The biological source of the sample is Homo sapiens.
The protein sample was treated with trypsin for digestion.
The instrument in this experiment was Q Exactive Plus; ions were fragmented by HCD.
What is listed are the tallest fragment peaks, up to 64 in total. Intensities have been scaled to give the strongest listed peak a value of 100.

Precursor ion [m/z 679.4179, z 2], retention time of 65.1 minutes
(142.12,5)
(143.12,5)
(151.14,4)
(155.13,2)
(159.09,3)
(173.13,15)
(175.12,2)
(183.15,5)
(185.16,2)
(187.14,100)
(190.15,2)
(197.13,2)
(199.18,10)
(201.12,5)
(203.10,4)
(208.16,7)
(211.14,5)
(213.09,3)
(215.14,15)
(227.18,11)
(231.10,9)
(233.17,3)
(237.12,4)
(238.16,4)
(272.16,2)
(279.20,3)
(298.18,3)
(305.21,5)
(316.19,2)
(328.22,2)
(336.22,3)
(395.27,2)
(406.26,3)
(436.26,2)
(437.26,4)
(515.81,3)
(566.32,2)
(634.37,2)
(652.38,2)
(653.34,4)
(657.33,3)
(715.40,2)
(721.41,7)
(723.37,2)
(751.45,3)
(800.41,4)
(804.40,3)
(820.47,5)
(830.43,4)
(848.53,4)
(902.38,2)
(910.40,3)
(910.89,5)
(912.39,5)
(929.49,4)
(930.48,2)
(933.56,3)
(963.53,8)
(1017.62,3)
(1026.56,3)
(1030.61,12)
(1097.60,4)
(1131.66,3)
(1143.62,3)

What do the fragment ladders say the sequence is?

The precursor at m/z 679.4179, charge 2+, has a neutral mass of 1356.821 Da.

y ladder, read from the C-terminal end, beginning with water plus a proton (19.018):
y1 151.14: +132.12 = K(+4.03)
y2 208.16: +57.02 = G
y3 305.21: +97.05 = P
y4 406.26: +101.05 = T
y6 634.37: +228.11 = perhaps D + L/I, or E + V, or M + P (order unknown)
y7 721.41: +87.04 = S
y8 820.47: +99.06 = V
y9 933.56: +113.09 = L/I
y10 1030.61: +97.05 = P
y11 1131.66: +101.05 = T
Last y ion to whole peptide (MH+): 226.17 = tentatively L/I + L/I

From the N-terminus, the b series, with one proton (1.007) as its origin:
b2 227.18: +226.17 = tentatively L/I + L/I
b3 328.22: +101.04 = T

From these steps alone: [gap 226.17]TPLVS[gap 228.11]TPGK(+4). Leu and Ile weigh the same, so both are written L.

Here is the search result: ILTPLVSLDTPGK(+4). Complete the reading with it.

The gap of 226.17 is IL, calculated 226.168.
The gap of 228.11 is LD, calculated 228.111.
Whole peptide: calculated 1356.817 Da, measured 1356.821.

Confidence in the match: almost certain
Fragment ions:
y1+ 151.14
y2+ 208.16
y3+ 305.21
y4+ 406.26
y6+ 634.37
y7+ 721.41
y8+ 820.47
y9+ 933.56
y10+ 1030.61
y10++ 515.81
y11+ 1131.66
b2+ 227.18
b3+ 328.22
y2-H2O+ 190.15
a2+ 199.18